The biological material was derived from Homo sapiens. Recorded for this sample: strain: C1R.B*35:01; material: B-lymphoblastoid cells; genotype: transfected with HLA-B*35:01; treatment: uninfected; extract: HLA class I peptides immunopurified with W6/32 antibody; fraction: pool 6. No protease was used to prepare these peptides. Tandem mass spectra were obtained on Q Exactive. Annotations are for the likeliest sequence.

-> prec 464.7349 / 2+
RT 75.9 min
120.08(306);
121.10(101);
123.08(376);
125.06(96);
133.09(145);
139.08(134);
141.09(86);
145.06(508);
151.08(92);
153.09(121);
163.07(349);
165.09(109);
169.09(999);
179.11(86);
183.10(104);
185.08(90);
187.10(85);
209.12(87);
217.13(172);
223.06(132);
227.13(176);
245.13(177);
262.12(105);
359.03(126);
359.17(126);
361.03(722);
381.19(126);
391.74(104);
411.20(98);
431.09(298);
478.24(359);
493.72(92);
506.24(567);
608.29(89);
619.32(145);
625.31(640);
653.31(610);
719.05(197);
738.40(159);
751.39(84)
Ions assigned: y_2 = 163.07 | b_2 = 245.13 | b_5 = 506.24 | b_6 = 653.31 | y_2-H2O = 145.06 | a_2 = 217.13 | a_5 = 478.24 | a_6 = 625.31 | internal FGG = 262.12 | internal PFGG = 359.17 | internal PFGGFI = 619.32 | imm F = 120.08
ID: FPFGGFIGS - 0.98
Theoretical neutral mass: 927.4491 Da
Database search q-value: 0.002
Precursor neutral mass: 927.455 Da
Order not shown by the fragments: F1-P2, F3-G5, G8-S9